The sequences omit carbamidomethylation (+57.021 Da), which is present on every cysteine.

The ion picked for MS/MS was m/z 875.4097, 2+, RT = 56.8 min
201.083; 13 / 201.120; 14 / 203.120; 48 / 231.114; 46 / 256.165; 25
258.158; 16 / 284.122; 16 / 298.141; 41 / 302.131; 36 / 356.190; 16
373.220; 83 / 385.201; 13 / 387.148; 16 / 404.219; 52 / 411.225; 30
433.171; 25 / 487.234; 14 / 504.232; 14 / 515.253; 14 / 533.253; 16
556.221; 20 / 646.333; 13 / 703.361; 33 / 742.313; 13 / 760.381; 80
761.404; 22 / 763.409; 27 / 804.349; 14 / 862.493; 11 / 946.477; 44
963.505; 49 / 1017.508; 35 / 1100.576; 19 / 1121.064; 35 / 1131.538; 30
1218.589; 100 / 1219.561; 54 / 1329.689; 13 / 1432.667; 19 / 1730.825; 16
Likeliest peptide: MVSDVSNAWGGLEGAEK
Posterior probability: 99%
Lower-ranked matches: none
Modified residues: none | Molecular formula: C74H116N20O27S | Calculated monoisotopic mass: 1748.8039 Da | Matched intensity: 49% | Bond coverage: 12 of 16 | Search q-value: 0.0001 | Precursor neutral mass: 1748.805 Da
Marked peaks:
  1218.589 y12+
  760.381 y8+
  404.219 y4+
  203.120 a2+
  231.114 b2+
  946.477 y9+
  1017.508 y10+
  703.361 y7+
  1131.538 y11+
  433.171 b4+
  1432.667 y14+
  387.148 internal EGAE
  533.253 y5+
  515.253 y5-H2O+
  804.349 b8+
  646.333 y6+
Further peaks fit a co-eluting peptide: GVVEPAELVDNGDQTHTVNYIPTR, charge 3, m/z 875.43; its peaks: b3+ 256.165, y3+ 373.220, y6+ 763.409, y9+ 1100.576, y11+ 1329.689

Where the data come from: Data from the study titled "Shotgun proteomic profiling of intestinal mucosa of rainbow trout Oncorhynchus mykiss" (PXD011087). Species sampled: Oncorhynchus mykiss. Rainbow trout were bath-exposed to Yersinia ruckeri biotype 1 (CSF007-82) or biotype 2 (A7959-11), or mock-exposed to sterile broth, and the posterior intestinal mucosa was sampled to profile proteome changes. Pools of three fish form three biological replicates per group; these runs are the information-dependent acquisition runs at 3 days post exposure. The protease used was trypsin. What were the spectra measured on? TripleTOF 5600.